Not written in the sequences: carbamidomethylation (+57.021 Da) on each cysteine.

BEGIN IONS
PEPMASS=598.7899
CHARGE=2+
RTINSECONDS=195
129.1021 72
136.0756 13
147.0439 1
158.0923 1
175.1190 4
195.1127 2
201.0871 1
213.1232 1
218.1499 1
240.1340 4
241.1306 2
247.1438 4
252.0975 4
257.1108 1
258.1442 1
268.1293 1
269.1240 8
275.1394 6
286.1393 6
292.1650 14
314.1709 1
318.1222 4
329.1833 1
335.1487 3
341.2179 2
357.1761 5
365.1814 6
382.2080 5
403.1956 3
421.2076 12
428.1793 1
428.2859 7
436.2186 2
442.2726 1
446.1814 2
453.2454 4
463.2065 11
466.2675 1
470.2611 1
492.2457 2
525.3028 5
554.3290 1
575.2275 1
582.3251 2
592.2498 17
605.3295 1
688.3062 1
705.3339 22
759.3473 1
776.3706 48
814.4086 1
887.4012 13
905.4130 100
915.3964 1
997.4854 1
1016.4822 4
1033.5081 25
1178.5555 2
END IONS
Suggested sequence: YKEALEQCR (99%)
Mods: only the fixed ones; Monoisotopic mass: 1195.5656 Da; Precursor error: -0.3 ppm; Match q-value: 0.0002; Neutral mass: 1195.565 Da; Residues whose order the peaks leave open: none
Labelled peaks:
136.0756  Imm-Y
158.0923  y1-17
175.1190  y1
201.0871  internal EA
240.1340  internal KE-18
258.1442  internal KE
275.1394  b2-17
292.1650  b2
314.1709  internal EAL
318.1222  y2-17
329.1833  internal KEA
335.1487  y2
403.1956  b3-18
421.2076  b3
446.1814  y3-17
463.2065  y3
492.2457  b4
575.2275  y4-17
592.2498  y4
605.3295  b5
688.3062  y5-17
705.3339  y5
759.3473  y6-17
776.3706  y6
887.4012  y7-18
905.4130  y7
1016.4822  y8-17
1033.5081  y8

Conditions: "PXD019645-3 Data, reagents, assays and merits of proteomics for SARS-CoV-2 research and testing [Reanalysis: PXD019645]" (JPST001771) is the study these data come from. Recorded for this sample: material: cells. Digestion of the proteins employed trypsin. What were the spectra measured on? Orbitrap Fusion Lumos.